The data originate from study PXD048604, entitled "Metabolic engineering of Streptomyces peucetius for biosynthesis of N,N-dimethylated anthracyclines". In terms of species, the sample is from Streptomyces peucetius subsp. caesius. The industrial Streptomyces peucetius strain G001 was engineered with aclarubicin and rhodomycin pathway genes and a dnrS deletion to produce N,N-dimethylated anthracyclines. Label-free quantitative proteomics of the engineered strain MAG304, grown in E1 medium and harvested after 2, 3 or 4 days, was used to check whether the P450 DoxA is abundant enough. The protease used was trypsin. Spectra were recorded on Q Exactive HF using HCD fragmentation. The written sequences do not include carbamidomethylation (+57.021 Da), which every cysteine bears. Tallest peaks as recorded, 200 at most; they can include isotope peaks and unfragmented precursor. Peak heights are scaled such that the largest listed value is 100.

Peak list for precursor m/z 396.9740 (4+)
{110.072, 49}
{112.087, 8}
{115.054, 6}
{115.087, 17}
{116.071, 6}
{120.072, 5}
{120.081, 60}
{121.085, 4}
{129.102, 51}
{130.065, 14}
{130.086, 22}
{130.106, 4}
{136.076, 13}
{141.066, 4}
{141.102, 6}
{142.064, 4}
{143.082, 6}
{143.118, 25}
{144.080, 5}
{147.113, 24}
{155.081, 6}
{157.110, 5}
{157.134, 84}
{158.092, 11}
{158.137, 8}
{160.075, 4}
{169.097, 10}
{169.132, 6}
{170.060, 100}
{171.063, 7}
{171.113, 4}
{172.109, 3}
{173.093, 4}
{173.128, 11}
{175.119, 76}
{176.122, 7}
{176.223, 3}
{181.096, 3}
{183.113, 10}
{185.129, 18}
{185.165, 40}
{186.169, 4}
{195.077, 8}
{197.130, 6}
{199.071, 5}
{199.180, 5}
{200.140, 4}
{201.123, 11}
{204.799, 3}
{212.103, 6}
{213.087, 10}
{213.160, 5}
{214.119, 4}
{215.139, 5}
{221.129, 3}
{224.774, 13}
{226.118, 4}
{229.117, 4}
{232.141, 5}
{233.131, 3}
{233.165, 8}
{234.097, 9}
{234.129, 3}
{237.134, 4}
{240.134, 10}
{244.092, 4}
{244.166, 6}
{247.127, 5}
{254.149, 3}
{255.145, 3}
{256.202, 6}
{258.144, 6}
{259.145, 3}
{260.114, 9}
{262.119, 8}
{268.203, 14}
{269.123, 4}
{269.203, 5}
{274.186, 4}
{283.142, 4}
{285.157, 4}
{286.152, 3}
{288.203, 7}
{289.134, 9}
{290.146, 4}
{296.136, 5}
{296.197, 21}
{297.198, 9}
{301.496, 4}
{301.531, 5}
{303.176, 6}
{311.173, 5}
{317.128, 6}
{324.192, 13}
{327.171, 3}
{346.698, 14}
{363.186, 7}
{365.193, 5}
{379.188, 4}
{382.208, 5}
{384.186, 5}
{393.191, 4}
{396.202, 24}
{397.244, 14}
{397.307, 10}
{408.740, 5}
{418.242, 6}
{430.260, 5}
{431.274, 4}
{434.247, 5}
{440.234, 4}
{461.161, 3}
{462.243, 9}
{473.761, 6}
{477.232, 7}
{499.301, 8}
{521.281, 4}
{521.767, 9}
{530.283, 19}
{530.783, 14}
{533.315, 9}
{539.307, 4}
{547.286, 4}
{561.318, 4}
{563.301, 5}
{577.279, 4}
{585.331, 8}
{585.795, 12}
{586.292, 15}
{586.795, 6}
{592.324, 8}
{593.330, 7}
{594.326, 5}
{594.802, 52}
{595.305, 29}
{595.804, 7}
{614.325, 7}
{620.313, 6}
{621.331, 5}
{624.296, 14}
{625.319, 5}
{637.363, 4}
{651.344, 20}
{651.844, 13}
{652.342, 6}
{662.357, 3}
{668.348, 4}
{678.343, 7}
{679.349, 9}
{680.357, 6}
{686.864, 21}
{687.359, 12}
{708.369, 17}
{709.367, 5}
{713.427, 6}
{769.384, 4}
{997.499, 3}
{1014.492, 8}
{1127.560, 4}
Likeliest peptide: VIAIENERIEKDR
ID confidence: very strong
Modified residues: none
Elemental formula: C67H117N21O23
Precursor mass error: +2.4 ppm
Backbone bonds with an ion: 9 of 12
Precursor neutral mass: 1583.867 Da
Order taken from the database: V1-I2, N6-E7, R8-I9
Peak labels:
112.087,Imm-R-17
157.110,y1-18
158.092,y1-17
175.119,y1
176.122,y1 iso1
185.165,a2
186.169,a2 iso1
213.160,b2
256.202,a3
290.146,y2
408.740,y6^2+
418.242,y3
521.281,y8-18^2+
521.767,y8-17^2+
530.283,y8^2+
530.783,y8^2+ iso1
547.286,y4
585.795,y9-18^2+
586.292,y9-17^2+
586.795,y9-17^2+ iso1
594.802,y9^2+
595.305,y9^2+ iso1
595.804,y9^2+ iso2
651.344,y10^2+
651.844,y10^2+ iso1
652.342,y10^2+ iso2
678.343,y11-17^2+
686.864,y11^2+